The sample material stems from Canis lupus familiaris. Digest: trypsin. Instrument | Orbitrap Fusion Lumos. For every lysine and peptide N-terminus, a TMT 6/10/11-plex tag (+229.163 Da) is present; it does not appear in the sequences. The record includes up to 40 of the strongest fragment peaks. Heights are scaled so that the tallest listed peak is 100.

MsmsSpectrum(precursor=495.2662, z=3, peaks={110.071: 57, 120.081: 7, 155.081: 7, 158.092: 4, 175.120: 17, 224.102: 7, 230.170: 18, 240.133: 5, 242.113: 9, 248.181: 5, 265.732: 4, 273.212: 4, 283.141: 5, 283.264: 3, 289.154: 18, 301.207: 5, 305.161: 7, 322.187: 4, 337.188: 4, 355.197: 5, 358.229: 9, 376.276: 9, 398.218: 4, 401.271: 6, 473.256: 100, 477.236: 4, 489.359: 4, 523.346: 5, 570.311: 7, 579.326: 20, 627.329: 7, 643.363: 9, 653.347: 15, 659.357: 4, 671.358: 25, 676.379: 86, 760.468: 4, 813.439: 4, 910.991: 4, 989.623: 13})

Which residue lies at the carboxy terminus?
Arginine, R.

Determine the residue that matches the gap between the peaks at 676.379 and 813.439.
Between the peaks lies a gap of 137.060, matching histidine (H), for which the residue mass is 137.059.

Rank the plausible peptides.
AGDPTHPGSLFR
Confidence: 0.99

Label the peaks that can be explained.
175.120: y1 +R; 322.187: y2 +F; 579.326: y5 +GSL; 676.379: y6 +P; 813.439: y7 +H; 301.207: b1 +A; 358.229: b2 +G; 473.256: b3 +D; 570.311: b4 +P; 671.358: b5 +T; 158.092: y1-NH3; 305.161: y2-NH3; 659.357: y6-NH3; 398.218: y7-H2O 2+; 653.347: b5-H2O; 273.212: a1; 643.363: a5; 155.081: internal PG; 224.102: internal PGS-H2O; 242.113: internal PGS; 355.197: internal PGSL; 110.071: imm. H; 120.081: imm. F; 230.170: cleaved tag